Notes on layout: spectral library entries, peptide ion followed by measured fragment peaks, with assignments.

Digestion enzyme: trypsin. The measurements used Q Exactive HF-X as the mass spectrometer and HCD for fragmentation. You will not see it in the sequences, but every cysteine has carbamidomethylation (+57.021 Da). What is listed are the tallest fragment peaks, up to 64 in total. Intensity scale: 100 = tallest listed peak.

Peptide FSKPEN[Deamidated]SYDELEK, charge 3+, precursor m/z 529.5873
[385.094,100%]
[120.083,19%] [imm. F]
[129.104,9%] [y1-H2O]
[493.116,8%]
[511.127,8%]
[136.078,5%] [imm. Y]
[139.023,4%]
[475.105,4%]
[427.105,4%]
[147.115,4%] [y1]
[633.318,4%] [y5]
[612.775,3%] [y10++]
[350.056,3%]
[130.088,2%] [y1-NH3]
[796.379,2%] [y6]
[883.411,2%] [y7]
[1224.538,2%] [y10]
[216.137,2%]
[720.341,2%] [y12++]
[207.116,2%] [a2]
[940.470,2%]
[276.158,2%] [y2]
[258.148,1%] [y2-H2O]
[518.291,1%] [y4]
[676.824,1%] [y11++]
[457.115,1%]
[998.437,1%] [y8]
[227.105,1%]
[389.245,1%] [y3]
[557.266,1%]
[463.103,1%]
[547.295,1%]
[819.416,1%]
[141.067,1%]
Conf.: almost certain, 98%

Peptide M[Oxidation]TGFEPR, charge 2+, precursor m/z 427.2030
[370.217,100%]
[136.077,63%]
[272.176,49%] [y2]
[331.175,37%]
[605.312,37%] [y5]
[129.104,31%]
[341.224,24%]
[147.115,22%]
[369.715,21%]
[120.083,19%] [imm. F]
[175.122,15%] [y1]
[330.674,15%]
[642.372,14%]
[739.427,13%]
[130.088,13%]
[548.288,13%] [y4]
[183.152,12%]
[564.289,12%]
[716.344,12%]
[361.707,12%]
[226.122,12%]
[401.222,11%] [y3]
[706.360,11%] [y6]
[661.340,11%]
[514.315,10%]
[110.073,10%]
[173.131,9%]
[249.095,9%] [b2]
[221.099,8%] [a2]
[344.679,8%] [y6-H2O++]
[215.143,8%]
[100.078,8%]
[611.395,8%]
[143.120,8%]
[691.352,8%]
[563.286,8%]
[300.952,7%]
[654.318,7%]
[689.325,7%] [y6-NH3]
[157.100,6%]
[244.169,6%]
[211.148,6%]
[102.057,6%] [imm. E]
[372.183,6%]
[594.331,6%]
[243.139,6%]
[255.150,6%] [y2-NH3]
[398.211,6%]
[104.055,6%] [imm. M]
[336.665,6%]
[625.348,6%]
[316.134,6%]
[435.244,6%]
[513.309,6%]
[136.065,6%]
[147.046,5%]
[306.202,5%]
[223.112,5%]
[101.073,5%]
[185.095,5%] [b2-CH4SO]
[171.116,5%]
[187.110,5%]
[641.373,5%]
[418.204,5%] [p-H2O++]
Conf.: almost certain, 99%

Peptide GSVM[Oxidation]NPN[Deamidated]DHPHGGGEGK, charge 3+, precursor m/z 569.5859
[601.772,100%] [y12++]
[226.122,35%] [b3-H2O]
[738.366,29%] [y8]
[204.137,29%] [y2]
[732.314,29%] [y14++]
[658.795,27%] [y13++]
[553.244,26%] [y11++]
[262.089,22%] [int(M[Oxidation]N)]
[592.766,18%] [y12-H2O++]
[495.730,18%] [y10++]
[504.247,17%] [y6]
[244.133,16%] [b3]
[601.280,14%]
[369.685,13%] [y8++]
[166.088,13%]
[542.579,12%]
[438.217,12%] [y9++]
[198.126,12%]
[650.283,12%] [y13-NH3++]
[391.169,11%] [b4]
[641.302,11%]
[875.424,10%] [y9]
[247.114,10%] [int(VM[Oxidation])]
[129.104,10%] [y1-H2O]
[658.301,10%]
[465.180,10%] [int(PN[Deamidated]DH)]
[373.158,9%] [b4-H2O]
[649.790,9%] [y13-H2O++]
[217.067,9%]
[328.118,9%] [int(PN[Deamidated]D)]
[700.316,9%] [y14-CH4SO++]
[548.251,8%] [p-CH4SO+++]
[990.458,7%] [y10]
[1105.483,7%] [y11]
[521.902,6%] [y15+++ isotope]
[361.156,6%]
[488.883,6%]
[1202.536,6%] [y12]
[442.173,6%]
[641.772,6%]
[563.585,6%] [p-H2O+++]
[521.568,5%] [y15+++]
[731.822,5%]
[145.063,5%] [b2]
[360.677,5%] [y8-H2O++]
[488.543,5%] [y14+++]
[147.115,5%] [y1]
[159.115,5%]
[999.409,5%]
[110.073,5%] [imm. H]
[235.122,5%] [int(HP)]
[542.249,5%]
[429.212,5%] [y5-H2O]
[117.068,5%] [a2]
[264.141,5%]
[487.206,5%] [b5-H2O]
[488.203,5%]
[253.097,4%] [int(DH)]
[723.307,4%] [y14-H2O++]
[720.344,4%]
[737.795,4%]
[470.179,4%]
[326.149,4%]
[130.088,4%] [y1-NH3]
Conf.: almost certain, 99%